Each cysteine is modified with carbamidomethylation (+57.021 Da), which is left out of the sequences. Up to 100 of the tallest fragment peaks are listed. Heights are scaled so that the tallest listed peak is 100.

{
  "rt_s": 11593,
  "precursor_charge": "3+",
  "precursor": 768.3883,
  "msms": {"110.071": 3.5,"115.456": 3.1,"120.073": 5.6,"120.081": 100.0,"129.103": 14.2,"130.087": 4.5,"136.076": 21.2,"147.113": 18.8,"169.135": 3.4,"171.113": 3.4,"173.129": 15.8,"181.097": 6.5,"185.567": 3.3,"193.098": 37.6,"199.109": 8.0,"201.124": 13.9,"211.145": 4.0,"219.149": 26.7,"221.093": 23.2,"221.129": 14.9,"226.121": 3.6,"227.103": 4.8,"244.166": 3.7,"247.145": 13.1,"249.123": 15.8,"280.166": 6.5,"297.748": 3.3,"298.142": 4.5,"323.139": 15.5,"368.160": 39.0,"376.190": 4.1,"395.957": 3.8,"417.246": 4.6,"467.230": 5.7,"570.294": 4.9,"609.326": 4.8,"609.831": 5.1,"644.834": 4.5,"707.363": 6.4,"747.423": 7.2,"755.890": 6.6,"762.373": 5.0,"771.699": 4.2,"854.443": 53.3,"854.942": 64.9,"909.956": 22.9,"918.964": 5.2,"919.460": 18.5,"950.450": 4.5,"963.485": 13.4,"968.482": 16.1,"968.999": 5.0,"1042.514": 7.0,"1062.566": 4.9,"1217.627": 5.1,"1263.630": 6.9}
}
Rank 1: GYFVQ[Deamidated]PTVFSNVTDEMRIAK (moderate, 65%) or GYFVQPTVFSN[Deamidated]VTDEMRIAK (very low, 25%)
These differ only in where the modification sits.
Source protein: Aldehyde dehydrogenase 1A1 (ALDH1A1, P00352) | Neutral mass: 2302.143 Da
Fragment matches for the first candidate: 120.081 -> F immonium, 129.103 -> y(1)-H2O, 130.087 -> y(1)-NH3, 136.076 -> Y immonium, 147.113 -> y(1), 171.113 -> int. PT-CO, 181.097 -> int. PT-H2O, 193.098 -> a(2), 199.109 -> int. PT, 201.124 -> y(2)-NH3, 219.149 -> int. FV-CO, 221.093 -> b(2), 227.103 -> int. Q[Deamidated]P, 247.145 -> int. FV, 368.160 -> b(3), 376.190 -> int. FVQ[Deamidated], 467.230 -> b(4), 747.423 -> y(6), 762.373 -> prec-H2O(3+), 854.443 -> y(15)(2+), 854.942 -> y(15)(2+) iso1, 909.956 -> y(16)-H2O(2+), 918.964 -> y(16)(2+), 963.485 -> y(8), 1062.566 -> y(9), 1263.630 -> y(11)

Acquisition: Sample: Homo sapiens. Conditions of this sample: method: Q Exactive, LC-MS/MS. Digestion of the proteins employed trypsin. Note that fragmentation was by HCD.